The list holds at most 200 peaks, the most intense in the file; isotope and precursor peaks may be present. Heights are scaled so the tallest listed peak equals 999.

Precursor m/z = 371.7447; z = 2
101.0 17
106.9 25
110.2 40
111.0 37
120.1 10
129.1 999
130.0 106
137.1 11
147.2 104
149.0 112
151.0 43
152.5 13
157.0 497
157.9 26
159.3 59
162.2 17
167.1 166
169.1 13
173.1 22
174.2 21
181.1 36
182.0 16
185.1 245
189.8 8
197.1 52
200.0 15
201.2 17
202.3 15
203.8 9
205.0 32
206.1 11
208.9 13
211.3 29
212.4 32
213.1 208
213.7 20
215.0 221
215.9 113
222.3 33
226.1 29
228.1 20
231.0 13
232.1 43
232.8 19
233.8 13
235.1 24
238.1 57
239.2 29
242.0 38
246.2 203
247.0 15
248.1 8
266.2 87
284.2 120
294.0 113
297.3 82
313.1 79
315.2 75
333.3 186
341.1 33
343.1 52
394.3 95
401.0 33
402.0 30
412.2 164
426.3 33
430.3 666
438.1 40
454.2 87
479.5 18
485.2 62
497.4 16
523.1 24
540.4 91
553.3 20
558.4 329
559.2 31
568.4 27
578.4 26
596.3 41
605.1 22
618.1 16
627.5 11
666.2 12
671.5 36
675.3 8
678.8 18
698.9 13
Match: ALKPSVK
Match confidence: very strong, 98%
Modified residues: none
Molecular formula: C34H63N9O9
Calculated mass: 741.4749 Da
Matched intensity: 57%
Cleavages seen: 6 of 6
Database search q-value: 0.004
Fragment annotation: y_1-H2O at 129.1, y_1 at 147.2, a_2 at 157.0, b_2-H2O at 167.1, b_2 at 185.1, y_2 at 246.2, y_3-H2O at 315.2, y_3 at 333.3, y_4-H2O at 412.2, y_4 at 430.3, y_5-H2O at 540.4, y_5 at 558.4, y_5 13C at 559.2, a_6 at 568.4, b_6-H2O at 578.4, y_6 at 671.5

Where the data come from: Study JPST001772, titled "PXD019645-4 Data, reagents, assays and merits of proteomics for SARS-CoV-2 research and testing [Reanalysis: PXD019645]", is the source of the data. Cell lysates digested, fractionated, analysed by LC-MS/MS on an Orbitrap Fusion Lumos. Digest: trypsin. Data acquired on Orbitrap Fusion Lumos. The fragment scans are low resolution (about ±0.5 m/z).